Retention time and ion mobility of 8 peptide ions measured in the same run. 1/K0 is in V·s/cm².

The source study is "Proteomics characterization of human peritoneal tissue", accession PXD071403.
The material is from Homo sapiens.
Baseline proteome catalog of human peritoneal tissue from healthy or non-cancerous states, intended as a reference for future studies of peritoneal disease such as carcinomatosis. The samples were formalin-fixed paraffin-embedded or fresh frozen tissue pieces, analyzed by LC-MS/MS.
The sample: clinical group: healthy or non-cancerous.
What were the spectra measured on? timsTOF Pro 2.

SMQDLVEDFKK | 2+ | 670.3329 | 53.3 min | 0.997
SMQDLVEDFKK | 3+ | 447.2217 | 53.3 min | 0.749
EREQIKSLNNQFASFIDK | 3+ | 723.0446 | 54.6 min | 0.897
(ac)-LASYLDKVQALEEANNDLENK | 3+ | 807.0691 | 77.1 min | 1.013
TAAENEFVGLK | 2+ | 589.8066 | 37.6 min | 0.911
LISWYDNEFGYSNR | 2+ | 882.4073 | 67.0 min | 1.090
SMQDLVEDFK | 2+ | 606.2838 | 65.1 min | 0.907
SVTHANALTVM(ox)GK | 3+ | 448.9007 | 13.5 min | 0.747